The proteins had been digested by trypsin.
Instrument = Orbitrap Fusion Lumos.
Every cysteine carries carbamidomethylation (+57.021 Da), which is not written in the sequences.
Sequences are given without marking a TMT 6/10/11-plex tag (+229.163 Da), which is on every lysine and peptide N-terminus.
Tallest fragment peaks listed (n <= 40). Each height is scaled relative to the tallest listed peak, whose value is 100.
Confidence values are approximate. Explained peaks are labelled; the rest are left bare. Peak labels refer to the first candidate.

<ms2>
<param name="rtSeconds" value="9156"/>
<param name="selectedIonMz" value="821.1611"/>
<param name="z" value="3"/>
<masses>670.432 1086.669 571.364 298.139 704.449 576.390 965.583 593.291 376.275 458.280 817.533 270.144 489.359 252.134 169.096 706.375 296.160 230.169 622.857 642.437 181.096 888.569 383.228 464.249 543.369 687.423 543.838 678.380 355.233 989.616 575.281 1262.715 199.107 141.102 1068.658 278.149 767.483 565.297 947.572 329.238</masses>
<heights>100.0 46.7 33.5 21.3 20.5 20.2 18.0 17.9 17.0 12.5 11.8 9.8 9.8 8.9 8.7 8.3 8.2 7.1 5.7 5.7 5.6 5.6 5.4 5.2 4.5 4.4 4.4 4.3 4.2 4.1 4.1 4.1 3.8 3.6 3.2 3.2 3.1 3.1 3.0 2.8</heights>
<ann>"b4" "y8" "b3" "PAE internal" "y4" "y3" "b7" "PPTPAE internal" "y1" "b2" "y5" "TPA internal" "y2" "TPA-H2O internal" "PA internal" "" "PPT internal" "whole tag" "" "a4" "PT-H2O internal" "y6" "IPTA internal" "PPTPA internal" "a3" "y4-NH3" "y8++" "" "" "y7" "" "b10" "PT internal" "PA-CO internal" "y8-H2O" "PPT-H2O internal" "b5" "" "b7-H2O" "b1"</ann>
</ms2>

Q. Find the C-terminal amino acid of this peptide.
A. Lysine, K.

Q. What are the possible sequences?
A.
1. VELVPPTPAEIPTAIQSLK (almost certain, 99%)

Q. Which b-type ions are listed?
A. b1, b2, b3, b4, b5, b7 and b10.